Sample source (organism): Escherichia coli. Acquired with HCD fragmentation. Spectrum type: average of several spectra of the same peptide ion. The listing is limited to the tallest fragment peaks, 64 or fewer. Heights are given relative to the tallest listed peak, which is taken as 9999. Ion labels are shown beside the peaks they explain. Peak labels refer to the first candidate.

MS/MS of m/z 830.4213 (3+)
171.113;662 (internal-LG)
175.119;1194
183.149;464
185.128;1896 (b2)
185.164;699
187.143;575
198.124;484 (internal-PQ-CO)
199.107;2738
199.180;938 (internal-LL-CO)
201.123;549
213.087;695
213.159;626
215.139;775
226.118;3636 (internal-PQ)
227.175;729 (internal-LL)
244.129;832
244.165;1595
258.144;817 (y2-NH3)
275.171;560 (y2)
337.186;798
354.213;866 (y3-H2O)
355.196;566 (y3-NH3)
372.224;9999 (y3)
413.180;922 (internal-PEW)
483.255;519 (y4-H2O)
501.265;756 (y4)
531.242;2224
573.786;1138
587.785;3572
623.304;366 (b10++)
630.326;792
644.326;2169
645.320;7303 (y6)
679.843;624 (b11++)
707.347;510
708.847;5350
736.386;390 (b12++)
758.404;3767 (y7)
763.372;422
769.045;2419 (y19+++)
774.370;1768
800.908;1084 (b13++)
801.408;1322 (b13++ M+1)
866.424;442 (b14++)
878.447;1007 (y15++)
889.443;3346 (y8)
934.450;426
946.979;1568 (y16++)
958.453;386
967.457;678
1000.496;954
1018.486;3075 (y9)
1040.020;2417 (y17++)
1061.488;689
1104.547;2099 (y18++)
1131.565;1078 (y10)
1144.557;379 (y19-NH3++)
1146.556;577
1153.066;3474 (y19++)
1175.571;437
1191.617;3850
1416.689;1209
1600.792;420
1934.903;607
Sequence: ALPEWHRPEELLEMLGSEPQK [99%]
Chemical formula: C111H173N29O34S
Intensity explained: 60%
Backbone bonds with an ion: 14 of 20
Protein: Type I restriction enzyme EcoKI endonuclease subunit (hsdR, P08956)
Taxon: Escherichia coli
Residues whose order the peaks leave open: A1-L2, R7-E10, G16-S17, Q20-K21